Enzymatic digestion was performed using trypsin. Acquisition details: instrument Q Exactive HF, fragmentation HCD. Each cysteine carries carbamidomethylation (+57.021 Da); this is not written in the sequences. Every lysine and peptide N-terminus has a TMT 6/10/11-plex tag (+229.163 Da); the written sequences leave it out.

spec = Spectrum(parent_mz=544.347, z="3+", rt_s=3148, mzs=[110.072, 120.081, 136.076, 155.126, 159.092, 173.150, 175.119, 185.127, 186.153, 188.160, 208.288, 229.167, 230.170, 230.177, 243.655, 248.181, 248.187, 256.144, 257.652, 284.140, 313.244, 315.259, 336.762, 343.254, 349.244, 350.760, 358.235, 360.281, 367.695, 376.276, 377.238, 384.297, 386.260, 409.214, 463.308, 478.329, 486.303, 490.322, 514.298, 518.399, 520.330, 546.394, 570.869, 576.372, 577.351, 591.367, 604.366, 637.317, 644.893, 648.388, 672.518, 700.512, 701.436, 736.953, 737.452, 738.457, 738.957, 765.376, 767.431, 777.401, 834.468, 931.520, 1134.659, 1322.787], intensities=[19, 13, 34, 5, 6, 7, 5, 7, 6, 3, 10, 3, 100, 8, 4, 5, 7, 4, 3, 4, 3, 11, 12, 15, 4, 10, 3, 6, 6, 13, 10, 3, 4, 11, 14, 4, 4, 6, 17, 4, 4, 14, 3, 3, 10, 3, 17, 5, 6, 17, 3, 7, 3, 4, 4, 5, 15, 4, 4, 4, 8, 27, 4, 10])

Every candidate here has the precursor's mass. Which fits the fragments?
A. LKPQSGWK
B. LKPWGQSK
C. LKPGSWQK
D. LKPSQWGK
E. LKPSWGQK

Choose B, LKPWGQSK. For the b and y ions, the match counts are 8 for A, 10 for B, 7 for C, 7 for D and 7 for E.

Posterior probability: 99%
Peak assignments: imm(W) 159.092, intact tag 230.170, a1+ 315.259, b1+ 343.254, b2++ 350.760, y1+ 376.276, y2+ 463.308, y3+ 591.367, y7++ 644.893, y4+ 648.388, a2+ 672.518, b2+ 700.512, y5+ 834.468, y6+ 931.520